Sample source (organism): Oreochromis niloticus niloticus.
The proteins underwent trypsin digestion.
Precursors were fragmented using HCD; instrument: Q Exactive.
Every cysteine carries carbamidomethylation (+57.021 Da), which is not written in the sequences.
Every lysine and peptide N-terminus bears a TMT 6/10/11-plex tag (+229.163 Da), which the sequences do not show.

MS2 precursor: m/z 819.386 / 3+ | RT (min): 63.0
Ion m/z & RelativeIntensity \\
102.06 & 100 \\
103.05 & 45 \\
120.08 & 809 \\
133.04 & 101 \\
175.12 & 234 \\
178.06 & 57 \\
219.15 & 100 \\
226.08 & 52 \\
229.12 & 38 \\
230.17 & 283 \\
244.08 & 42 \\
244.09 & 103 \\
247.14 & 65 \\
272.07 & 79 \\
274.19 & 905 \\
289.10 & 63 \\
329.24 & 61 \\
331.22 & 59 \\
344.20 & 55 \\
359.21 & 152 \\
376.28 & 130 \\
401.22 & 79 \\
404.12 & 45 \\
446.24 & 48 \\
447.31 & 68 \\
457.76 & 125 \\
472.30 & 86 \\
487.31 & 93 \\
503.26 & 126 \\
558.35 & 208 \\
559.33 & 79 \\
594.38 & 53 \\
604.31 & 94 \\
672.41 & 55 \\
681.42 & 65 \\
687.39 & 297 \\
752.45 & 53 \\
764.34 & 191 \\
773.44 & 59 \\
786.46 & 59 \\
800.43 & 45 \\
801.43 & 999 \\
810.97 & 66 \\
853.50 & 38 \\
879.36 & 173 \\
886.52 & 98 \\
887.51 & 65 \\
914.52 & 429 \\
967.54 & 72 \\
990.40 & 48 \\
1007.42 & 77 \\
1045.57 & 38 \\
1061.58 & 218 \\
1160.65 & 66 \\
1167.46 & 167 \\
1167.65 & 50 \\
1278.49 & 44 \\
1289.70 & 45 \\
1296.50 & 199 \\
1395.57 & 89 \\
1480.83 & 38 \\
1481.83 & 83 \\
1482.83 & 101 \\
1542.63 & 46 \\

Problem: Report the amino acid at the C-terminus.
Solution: Arginine, i.e. R.

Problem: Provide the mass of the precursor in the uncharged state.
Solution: Subtract 1.00728 from the m/z and multiply the result by 3: 2455.136 Da.

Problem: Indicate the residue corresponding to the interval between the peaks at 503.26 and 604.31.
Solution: Delta = 101.05; match: threonine (T) (residue mass 101.05).

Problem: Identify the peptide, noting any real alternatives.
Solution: VGTAENIFVECQDCTGGDVR (confidence 99%)

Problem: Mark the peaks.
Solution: 102.06 (imm E) | 120.08 (imm F) | 133.04 (imm C(cam)) | 175.12 (y1) | 219.15 (internal FV-CO) | 226.08 (internal EN-H2O) | 229.12 (internal VE) | 230.17 (cleaved tag) | 244.09 (internal EN) | 247.14 (internal FV) | 274.19 (y2) | 289.10 (internal CQ) | 329.24 (b1) | 404.12 (internal CQD) | 446.24 (y4) | 487.31 (b3) | 503.26 (y5) | 558.35 (b4) | 604.31 (y6) | 687.39 (b5) | 764.34 (y7) | 773.44 (a6) | 801.43 (b6) | 879.36 (y8) | 886.52 (a7) | 914.52 (b7) | 990.40 (y9-NH3) | 1007.42 (y9) | 1061.58 (b8) | 1160.65 (b9) | 1167.46 (y10) | 1278.49 (y11-H2O) | 1289.70 (b10) | 1296.50 (y11) | 1395.57 (y12) | 1542.63 (y13)
Probable co-eluting peptide: ELSLNTASFAK, 2+, precursor 819.98. Ions: 376.28 (y1) | 447.31 (y2) | 472.30 (b2) | 559.33 (b3) | 594.38 (y3) | 672.41 (b4) | 681.42 (y4) | 752.45 (y5) | 786.46 (b5) | 853.50 (y6) | 967.54 (y7) | 1045.57 (b8) | 1167.65 (y9)